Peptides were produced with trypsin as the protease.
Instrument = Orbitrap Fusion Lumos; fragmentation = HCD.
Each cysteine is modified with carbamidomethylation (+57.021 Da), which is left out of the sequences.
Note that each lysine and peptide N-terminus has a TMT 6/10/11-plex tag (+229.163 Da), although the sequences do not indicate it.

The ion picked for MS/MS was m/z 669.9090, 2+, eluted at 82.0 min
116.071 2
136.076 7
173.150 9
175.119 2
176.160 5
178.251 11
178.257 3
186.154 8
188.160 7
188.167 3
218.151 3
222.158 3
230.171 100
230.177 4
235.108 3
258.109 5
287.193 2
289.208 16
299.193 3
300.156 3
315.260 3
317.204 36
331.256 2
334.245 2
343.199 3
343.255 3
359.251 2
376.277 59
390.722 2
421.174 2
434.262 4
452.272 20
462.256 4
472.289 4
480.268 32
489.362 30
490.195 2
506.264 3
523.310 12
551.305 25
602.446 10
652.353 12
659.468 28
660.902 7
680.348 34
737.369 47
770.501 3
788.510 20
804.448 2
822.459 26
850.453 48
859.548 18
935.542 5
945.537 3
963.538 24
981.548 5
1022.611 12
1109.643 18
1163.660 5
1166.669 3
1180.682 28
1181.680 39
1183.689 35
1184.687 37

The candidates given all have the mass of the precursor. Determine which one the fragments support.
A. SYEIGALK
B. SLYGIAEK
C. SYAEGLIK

Candidate C: SYAEGLIK.

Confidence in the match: 0.99
Peaks accounted for:
  136.076 immonium Y
  230.171 intact tag
  235.108 internal YA
  258.109 internal AEG
  289.208 a(1)
  300.156 internal EGL
  317.204 b(1)
  359.251 y(1)-NH3
  376.277 y(1)
  421.174 internal YAEG
  452.272 a(2)
  462.256 b(2)-H2O
  480.268 b(2)
  489.362 y(2)
  523.310 a(3)
  551.305 b(3)
  602.446 y(3)
  652.353 a(4)
  659.468 y(4)
  660.902 precursor-H2O^2
  680.348 b(4)
  737.369 b(5)
  770.501 y(5)-H2O
  788.510 y(5)
  822.459 a(6)
  850.453 b(6)
  859.548 y(6)
  935.542 a(7)
  963.538 b(7)
  1022.611 y(7)